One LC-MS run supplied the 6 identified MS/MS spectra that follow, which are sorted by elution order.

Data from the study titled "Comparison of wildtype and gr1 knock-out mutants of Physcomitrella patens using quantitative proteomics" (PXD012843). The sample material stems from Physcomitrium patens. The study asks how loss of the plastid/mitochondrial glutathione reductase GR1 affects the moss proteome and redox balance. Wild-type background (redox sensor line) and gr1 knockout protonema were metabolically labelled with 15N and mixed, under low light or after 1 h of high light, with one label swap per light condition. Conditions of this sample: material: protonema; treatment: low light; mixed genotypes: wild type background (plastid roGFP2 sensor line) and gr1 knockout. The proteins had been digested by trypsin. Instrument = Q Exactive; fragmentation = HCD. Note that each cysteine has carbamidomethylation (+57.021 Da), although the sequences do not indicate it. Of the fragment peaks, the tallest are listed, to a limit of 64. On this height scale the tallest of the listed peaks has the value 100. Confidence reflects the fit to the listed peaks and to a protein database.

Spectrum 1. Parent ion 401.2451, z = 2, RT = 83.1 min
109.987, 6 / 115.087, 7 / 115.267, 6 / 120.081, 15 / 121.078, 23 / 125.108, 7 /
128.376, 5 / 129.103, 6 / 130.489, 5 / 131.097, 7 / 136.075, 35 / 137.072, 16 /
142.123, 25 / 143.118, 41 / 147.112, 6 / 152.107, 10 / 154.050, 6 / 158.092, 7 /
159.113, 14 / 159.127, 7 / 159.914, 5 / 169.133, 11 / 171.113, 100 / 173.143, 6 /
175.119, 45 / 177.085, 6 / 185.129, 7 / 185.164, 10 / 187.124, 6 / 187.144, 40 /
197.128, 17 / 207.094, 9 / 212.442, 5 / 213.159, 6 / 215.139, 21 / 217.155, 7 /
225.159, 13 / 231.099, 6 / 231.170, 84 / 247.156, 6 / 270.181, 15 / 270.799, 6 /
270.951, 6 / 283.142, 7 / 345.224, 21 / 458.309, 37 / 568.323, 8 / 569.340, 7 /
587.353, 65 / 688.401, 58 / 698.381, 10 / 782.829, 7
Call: LTELGIR (firm)
PTMs: none | Calculated mass: 800.4756 Da | Bonds covered: 5 of 6 | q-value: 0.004 | Residues the ladder does not order: G5-I6
Interpreted peaks: {"158.09": "y1-NH3", "175.12": "y1", "187.14": "a2", "197.13": "b2-H2O", "215.14": "b2", "345.22": "y3", "458.31": "y4", "569.34": "y5-H2O", "587.35": "y5", "688.40": "y6"}

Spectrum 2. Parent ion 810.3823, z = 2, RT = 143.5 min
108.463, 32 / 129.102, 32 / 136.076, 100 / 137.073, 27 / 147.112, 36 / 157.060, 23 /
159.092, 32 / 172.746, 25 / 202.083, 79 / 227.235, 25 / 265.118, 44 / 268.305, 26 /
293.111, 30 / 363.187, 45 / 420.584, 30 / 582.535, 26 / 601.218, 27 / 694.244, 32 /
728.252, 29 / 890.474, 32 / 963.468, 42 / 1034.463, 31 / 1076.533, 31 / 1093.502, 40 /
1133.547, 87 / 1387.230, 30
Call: NSDGLGGEWEVLSEK (good)
PTMs: none | Calculated mass: 1618.7475 Da | Bonds covered: 6 of 14 | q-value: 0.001 | Residues the ladder does not order: N1-S2, D3-L5, G7-E8, W9-L12, S13-E14
Interpreted peaks: {"129.10": "y1-H2O", "147.11": "y1", "159.09": "immonium W", "202.08": "b2", "363.19": "y3", "890.47": "y7", "1076.53": "y9", "1133.55": "y10"}

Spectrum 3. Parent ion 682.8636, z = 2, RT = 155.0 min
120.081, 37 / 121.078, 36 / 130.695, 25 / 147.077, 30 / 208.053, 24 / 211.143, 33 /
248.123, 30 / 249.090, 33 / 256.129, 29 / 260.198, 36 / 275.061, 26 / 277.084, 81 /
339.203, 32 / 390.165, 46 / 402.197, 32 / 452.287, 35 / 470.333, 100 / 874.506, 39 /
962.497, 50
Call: M(ox)ELTDAAFPLLK (good)
PTMs: oxidation on M1 | Calculated mass: 1363.7057 Da | Bonds covered: 5 of 11 | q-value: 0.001 | Residues the ladder does not order: M1-E2, D5-F8, P9-L10, L11-K12
Interpreted peaks: {"120.08": "immonium F", "211.14": "PL internal", "249.09": "a2", "260.20": "y2", "277.08": "b2", "390.17": "b3", "470.33": "y4", "874.51": "y8"}

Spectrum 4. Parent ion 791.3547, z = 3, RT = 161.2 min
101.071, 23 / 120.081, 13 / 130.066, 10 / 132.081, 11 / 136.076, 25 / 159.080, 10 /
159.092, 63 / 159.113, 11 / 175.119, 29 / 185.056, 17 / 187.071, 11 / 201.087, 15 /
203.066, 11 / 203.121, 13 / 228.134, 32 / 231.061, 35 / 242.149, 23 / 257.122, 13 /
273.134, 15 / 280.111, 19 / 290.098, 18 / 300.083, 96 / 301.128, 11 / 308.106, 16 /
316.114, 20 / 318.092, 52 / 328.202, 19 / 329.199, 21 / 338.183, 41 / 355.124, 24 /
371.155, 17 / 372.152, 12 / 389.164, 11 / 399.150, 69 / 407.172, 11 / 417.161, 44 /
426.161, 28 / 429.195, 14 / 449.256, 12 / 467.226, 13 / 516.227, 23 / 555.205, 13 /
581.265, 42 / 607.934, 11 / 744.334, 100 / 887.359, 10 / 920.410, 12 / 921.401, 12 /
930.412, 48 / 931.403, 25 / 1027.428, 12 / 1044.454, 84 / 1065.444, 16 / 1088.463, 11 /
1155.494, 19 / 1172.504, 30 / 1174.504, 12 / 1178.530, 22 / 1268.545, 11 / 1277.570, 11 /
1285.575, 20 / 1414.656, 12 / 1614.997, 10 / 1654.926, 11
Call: DDSVVQQDAELQNWYNEYR (firm)
PTMs: none | Calculated mass: 2371.0353 Da | Bonds covered: 15 of 18 | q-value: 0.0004 | Residues the ladder does not order: Q6-D8
Interpreted peaks: {"101.07": "immonium Q", "136.08": "immonium Y", "159.09": "immonium W", "175.12": "y1", "187.07": "DA internal", "201.09": "AE internal", "203.07": "a2", "228.13": "VQ internal", "231.06": "b2", "242.15": "LQ internal", "257.12": "QQ internal", "273.13": "NW-CO internal", "290.10": "a3", "300.08": "b3-H2O", "301.13": "NW internal", "316.11": "DAE internal", "318.09": "b3", "338.18": "y2", "372.15": "QQD internal", "389.16": "a4", "399.15": "b4-H2O", "417.16": "b4", "429.20": "DAEL internal", "467.23": "y3", "516.23": "b5", "581.27": "y4", "744.33": "y5", "887.36": "b8", "920.41": "y14-NH3²⁺", "930.41": "y6", "1027.43": "y7-NH3", "1044.45": "y7", "1155.49": "y8-NH3", "1172.50": "y8", "1268.55": "y9-NH3", "1285.58": "y9", "1414.66": "y10"}

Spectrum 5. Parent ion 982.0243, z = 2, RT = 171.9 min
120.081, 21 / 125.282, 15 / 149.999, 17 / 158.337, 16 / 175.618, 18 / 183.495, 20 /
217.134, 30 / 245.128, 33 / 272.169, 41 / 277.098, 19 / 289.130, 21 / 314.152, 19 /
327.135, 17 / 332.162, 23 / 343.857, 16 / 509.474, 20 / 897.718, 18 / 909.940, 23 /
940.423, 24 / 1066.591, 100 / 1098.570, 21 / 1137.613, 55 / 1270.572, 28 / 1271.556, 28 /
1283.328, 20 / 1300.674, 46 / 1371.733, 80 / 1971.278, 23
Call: FPFSIAYAPTEPVLGPTR (good)
PTMs: none | Calculated mass: 1962.0251 Da | Bonds covered: 5 of 17 | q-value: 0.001 | Residues the ladder does not order: F1-P2, F3-I5, P9-R18
Interpreted peaks: {"120.08": "immonium F", "217.13": "a2", "245.13": "b2", "332.16": "PFS internal", "1066.59": "y10", "1137.61": "y11", "1300.67": "y12", "1371.73": "y13"}

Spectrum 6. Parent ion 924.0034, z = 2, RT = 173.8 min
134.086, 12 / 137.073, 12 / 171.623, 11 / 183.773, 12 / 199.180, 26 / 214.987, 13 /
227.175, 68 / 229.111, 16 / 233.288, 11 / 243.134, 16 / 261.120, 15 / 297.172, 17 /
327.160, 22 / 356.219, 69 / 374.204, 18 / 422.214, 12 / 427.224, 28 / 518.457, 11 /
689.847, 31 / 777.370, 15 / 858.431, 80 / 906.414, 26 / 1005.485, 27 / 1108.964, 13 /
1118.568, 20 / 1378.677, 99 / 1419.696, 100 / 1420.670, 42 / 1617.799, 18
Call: ILELPYLVESDTLEGR (good)
PTMs: none | Calculated mass: 1845.9724 Da | Bonds covered: 7 of 15 | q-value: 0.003 | Residues the ladder does not order: P5-Y6, S10-R16
Interpreted peaks: {"199.18": "a2", "227.18": "b2", "243.13": "LE internal", "356.22": "b3", "374.20": "LPY internal", "689.85": "y12²⁺", "777.37": "y7", "858.43": "y15-H2O²⁺", "906.41": "y8", "1005.49": "y9", "1118.57": "y10", "1378.68": "y12"}